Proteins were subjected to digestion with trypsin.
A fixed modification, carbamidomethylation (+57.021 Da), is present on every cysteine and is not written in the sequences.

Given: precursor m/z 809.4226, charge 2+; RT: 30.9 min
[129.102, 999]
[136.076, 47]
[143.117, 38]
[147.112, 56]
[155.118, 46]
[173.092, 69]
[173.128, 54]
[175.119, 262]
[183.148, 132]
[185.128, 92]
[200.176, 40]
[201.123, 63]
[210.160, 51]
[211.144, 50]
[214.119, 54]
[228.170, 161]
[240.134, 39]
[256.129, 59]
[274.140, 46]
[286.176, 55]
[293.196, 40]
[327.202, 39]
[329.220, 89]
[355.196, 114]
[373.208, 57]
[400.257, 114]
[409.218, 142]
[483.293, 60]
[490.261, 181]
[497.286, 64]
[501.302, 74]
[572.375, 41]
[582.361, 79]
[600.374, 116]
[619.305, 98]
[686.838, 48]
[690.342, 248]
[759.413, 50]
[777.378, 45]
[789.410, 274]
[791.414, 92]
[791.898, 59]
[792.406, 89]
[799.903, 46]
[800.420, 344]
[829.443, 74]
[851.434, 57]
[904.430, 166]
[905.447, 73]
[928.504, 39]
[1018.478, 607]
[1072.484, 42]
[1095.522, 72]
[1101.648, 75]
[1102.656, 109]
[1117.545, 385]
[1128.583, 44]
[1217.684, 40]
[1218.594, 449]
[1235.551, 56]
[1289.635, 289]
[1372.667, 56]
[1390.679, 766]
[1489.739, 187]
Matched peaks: y13 1390.679; y9 1018.478; y11 1218.594; y10 1117.545; parent-H2O++ 800.420; y12 1289.635; y7 789.410; y1 175.119; y6 690.342; y14 1489.739; y4 490.261; y8 904.430; b2 228.170; b6 600.374; b4 400.257; y5 619.305; b3 329.220; b6-H2O 582.361; b5 501.302; b8 829.443; int TA 173.092; int VT 201.123; b5-H2O 483.293; int TAT-H2O 256.129; int VTAT 373.208; y13-H2O 1372.667; int VN 214.119; int VT-CO 173.128; b2-H2O 210.160; b2-NH3 211.144; y13-H2O++ 686.838; int TAT 274.140; b11 1128.583; a6 572.375; a2 200.176; b9 928.504
Ranked matches:
* KVTATVNDVAESVER (0.99)
Chemical formula: C67H116N20O26
Theoretical neutral mass: 1616.8370 Da
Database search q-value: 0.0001